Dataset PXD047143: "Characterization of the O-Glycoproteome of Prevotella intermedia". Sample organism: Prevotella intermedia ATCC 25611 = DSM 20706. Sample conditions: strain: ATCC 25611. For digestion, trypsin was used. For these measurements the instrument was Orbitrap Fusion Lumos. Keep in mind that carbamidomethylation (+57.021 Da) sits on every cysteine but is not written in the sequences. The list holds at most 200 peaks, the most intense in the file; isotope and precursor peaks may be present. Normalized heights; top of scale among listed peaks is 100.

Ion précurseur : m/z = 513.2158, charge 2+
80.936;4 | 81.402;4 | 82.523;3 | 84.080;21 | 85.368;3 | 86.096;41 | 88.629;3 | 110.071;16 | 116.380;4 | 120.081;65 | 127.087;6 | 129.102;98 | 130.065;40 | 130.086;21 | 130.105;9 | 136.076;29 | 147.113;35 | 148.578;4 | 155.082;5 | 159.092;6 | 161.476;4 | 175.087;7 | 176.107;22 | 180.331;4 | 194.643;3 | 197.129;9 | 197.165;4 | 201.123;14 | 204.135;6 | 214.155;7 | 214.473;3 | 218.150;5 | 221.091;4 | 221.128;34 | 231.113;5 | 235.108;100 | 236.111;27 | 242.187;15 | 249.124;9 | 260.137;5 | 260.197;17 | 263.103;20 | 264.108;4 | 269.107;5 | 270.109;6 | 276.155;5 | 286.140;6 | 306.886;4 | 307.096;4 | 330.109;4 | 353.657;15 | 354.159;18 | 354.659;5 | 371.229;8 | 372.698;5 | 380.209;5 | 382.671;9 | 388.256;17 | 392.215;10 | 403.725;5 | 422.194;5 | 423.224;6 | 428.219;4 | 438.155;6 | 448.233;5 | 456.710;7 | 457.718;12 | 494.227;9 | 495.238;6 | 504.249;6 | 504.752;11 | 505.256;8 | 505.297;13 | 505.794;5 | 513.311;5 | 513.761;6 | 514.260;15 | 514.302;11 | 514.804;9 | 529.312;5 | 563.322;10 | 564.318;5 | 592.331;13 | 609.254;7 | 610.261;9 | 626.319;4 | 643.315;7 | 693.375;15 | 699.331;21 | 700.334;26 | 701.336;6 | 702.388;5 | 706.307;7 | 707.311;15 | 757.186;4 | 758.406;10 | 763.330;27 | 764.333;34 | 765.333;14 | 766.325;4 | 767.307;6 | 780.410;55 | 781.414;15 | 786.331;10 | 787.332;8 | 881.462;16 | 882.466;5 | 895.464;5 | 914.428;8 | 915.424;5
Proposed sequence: DFGPDEM[Oxidation]AK (secure)
Modified residues: oxidation on M7 | Monoisotopic mass: 1024.4172 Da | Error: -0.1 ppm | Matched intensity: 36% | Bond coverage: 6 of 8 | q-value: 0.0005 | Species: Prevotella intermedia | Residues whose order the peaks leave open: D1-F2, E6-M7
Peak assignments:
  84.08 imm. K-17
  120.08 imm. F
  129.10 y1-18
  130.09 y1-17
  130.11 y1-18 iso1
  147.11 y1
  201.12 y2-17
  218.15 y2
  235.11 a2
  236.11 a2 iso1
  263.10 b2
  264.11 b2 iso1
  270.11 internal GPD
  353.66 y6^2
  494.23 y4
  609.25 y5
  699.33 y7-64
  706.31 y6
  763.33 y7